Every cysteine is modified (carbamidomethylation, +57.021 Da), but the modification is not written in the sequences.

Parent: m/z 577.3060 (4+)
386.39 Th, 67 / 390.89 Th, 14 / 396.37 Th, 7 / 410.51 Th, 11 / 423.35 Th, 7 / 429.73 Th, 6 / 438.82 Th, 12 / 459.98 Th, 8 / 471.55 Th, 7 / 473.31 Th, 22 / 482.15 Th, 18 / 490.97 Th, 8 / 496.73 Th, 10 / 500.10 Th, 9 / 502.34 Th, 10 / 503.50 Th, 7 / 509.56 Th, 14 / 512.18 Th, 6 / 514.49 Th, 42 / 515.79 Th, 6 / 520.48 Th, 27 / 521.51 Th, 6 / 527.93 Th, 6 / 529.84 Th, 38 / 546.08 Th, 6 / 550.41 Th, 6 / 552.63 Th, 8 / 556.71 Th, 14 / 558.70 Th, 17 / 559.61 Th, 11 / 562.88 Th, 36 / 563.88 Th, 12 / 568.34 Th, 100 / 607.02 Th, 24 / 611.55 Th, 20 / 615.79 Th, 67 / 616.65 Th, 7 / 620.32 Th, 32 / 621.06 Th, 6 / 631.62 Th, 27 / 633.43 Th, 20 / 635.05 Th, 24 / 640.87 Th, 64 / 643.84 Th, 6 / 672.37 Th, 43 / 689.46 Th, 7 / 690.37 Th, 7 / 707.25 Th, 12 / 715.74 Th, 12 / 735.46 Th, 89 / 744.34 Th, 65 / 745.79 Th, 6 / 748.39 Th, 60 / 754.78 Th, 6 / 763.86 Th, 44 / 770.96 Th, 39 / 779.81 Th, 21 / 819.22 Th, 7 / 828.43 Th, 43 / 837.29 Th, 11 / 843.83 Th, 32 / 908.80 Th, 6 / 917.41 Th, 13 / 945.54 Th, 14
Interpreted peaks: 386.39 y3 | 473.31 y4 | 620.32 y5 | 390.89 y6^2+ | 615.79 y10^2+ | 672.37 y11^2+ | 744.34 y13^2+ | 779.81 y14^2+ | 633.43 b5 | 748.39 b6 | 410.51 b7^2+ | 438.82 b8^2+ | 763.86 b14^2+ | 843.83 b15^2+ | 917.41 b16^2+ | 502.34 b4-H2O | 945.54 b9-H2O | 520.48 b4 or y14^3+
Candidate peptides:
1) RLYSLDAGSIIHSLCFSPNR, near certain, 99%
PTMs: only the fixed ones
Formula: C101H160N30O30S
Calculated mass: 2305.1637 Da
Precursor error: +13.5 ppm
Share of listed intensity explained: 41%
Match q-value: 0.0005
Taxon: Oryza sativa
Neutral mass: 2305.195 Da
Order not fixed by the main ion series: R1-L5, I11-L14, P18-R20

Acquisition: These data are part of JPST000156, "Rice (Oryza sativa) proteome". Organism of origin: Oryza sativa. Sample conditions: material: undifferentiated cultured cells; extract: tryptic digest; fraction: IEF fraction 5. Digested with trypsin. Data acquired on LTQ Orbitrap. Expect fragment mass errors of up to 0.5 m/z.